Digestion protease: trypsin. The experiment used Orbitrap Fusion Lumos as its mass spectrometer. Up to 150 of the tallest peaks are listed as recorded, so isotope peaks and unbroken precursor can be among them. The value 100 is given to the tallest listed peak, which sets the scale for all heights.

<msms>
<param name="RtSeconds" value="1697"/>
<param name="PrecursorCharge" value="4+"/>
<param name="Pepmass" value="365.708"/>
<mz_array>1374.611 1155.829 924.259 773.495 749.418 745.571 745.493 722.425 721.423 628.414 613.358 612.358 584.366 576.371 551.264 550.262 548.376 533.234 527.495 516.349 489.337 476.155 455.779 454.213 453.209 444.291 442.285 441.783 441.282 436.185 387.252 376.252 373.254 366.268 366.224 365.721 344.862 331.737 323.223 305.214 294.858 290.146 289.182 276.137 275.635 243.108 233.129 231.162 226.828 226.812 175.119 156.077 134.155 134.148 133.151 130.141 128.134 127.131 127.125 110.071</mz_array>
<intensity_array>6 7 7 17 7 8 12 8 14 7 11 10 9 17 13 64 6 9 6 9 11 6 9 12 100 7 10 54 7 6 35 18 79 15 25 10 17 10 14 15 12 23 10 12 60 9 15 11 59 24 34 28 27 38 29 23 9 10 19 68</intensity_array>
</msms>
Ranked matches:
1. [TMTpro]-RLAQHPYDR: confident, 99%
Mods: a TMTpro tag on the N-terminus
Elemental formula: C58[13C]7H103N19[15N]2O17
Share of listed intensity explained: 54%
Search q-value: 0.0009
Order not fixed by the main ion series: L2-A3
Annotation: immonium H = 110.071; reporter ion = 127.125; reporter ion = 127.131; reporter ion = 128.134; reporter ion = 130.141; reporter ion = 133.151; reporter ion = 134.148; reporter ion = 134.155; y1 = 175.119; b1++ = 231.162; y4++ = 275.635; y4++ iso1 = 276.137; y2 = 290.146; cleaved tag = 305.214; b3++ = 323.223; b4++ = 387.252; y3-NH3 = 436.185; y3 = 453.209; y3 iso1 = 454.213; b5++ = 455.779; y4-NH3 = 533.234; y4 = 550.262; y4 iso1 = 551.264; b3-NH3 = 628.414; b4 = 773.495